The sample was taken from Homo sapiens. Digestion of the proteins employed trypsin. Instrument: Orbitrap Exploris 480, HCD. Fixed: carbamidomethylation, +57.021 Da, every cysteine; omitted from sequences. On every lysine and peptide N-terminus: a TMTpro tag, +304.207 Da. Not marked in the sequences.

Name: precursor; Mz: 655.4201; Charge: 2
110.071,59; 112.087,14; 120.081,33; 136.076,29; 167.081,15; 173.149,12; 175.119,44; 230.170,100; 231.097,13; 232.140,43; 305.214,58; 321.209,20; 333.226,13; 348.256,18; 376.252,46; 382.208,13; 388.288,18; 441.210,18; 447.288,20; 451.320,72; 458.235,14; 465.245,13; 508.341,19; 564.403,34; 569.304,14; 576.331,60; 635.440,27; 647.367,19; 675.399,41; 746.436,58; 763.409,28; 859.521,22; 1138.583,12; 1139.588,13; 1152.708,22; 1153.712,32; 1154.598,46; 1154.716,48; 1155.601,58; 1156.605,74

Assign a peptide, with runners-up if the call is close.
AAEVALK (0.90); AEAVALK (0.05)

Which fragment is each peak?
305.214 (tag ion); 348.256 (a1); 376.252 (b1); 447.288 (b2); 451.320 (y1); 564.403 (y2); 576.331 (b3); 635.440 (y3); 675.399 (b4); 746.436 (b5); 859.521 (b6)